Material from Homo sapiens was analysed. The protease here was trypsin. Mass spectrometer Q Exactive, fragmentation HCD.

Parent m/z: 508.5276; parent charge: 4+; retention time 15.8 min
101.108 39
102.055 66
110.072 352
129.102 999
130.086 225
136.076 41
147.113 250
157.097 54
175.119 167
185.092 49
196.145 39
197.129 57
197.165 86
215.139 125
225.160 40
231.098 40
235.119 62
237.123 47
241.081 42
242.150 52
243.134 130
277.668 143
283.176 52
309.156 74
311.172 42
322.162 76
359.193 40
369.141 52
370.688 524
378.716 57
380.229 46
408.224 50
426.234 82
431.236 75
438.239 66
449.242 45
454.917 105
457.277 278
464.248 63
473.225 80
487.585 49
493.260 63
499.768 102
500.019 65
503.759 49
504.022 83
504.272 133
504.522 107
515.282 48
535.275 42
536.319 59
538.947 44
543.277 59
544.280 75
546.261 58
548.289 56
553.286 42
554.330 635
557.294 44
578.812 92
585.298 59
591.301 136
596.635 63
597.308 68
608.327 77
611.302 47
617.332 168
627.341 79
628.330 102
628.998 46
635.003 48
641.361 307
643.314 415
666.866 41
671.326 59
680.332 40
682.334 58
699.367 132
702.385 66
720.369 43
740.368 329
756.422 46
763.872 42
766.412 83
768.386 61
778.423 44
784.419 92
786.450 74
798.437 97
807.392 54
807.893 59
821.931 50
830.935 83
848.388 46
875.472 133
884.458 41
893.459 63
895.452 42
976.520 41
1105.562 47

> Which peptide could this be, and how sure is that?
KLEEGAAVKETPHSPPGGVK
How sure: near certain
Not ruled out: none close

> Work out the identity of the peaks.
147.113 = y1; 457.277 = y5; 554.330 = y6; 277.668 = y6(2+); 641.361 = y7; 778.423 = y8; 875.472 = y9; 438.239 = y9(2+); 976.520 = y10; 1105.562 = y11; 553.286 = y11(2+); 617.332 = y12(2+); 666.866 = y13(2+); 702.385 = y14(2+); 766.412 = y16(2+); 830.935 = y17(2+); 895.452 = y18(2+); 597.308 = y18(3+); 635.003 = y19(3+); 557.294 = b5; 628.330 = b6; 699.367 = b7; 798.437 = b8; 578.812 = b11(2+); 627.341 = b12(2+); 464.248 = b13(3+); 493.260 = b14(3+); 893.459 = b18(2+); 628.998 = b19(3+); 129.102 = y1-H2O; 130.086 = y1-NH3; 544.280 = y11-H2O(2+); 608.327 = y12-H2O(2+); 821.931 = y17-H2O(2+); 225.160 = b2-NH3; 611.302 = b6-NH3; 682.334 = b7-NH3; 884.458 = b18-H2O(2+); 101.108 = a1; 504.022 = parent-H2O(4+); 504.272 = parent-NH3(4+); 157.097 = int GV; 185.092 = int SP; 215.139 = int LE-CO; 231.098 = int ET; 235.119 = int PH; 242.150 = int AAV; 243.134 = int LE; 309.156 = int PPGG; 311.172 = int PGGV; 359.193 = int KET; 408.224 = int PPGGV; 102.055 = Imm-E; 110.072 = Imm-H; 504.522 = parent-NH3(4+) 13C

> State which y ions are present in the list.
y1, y5, y6, y7, y8, y9, y10, y11, y12, y13, y14, y16, y17, y18 and y19.

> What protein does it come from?
CapZ-interacting protein (RCSD1, Q6JBY9), residues 338 to 357.

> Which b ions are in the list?
b5, b6, b7, b8, b11, b12, b13, b14, b18 and b19.

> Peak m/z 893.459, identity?
m/z 893.459, ion b18(2+), the first 18 residues (KLEEGAAVKETPHSPPGG), charge 2+.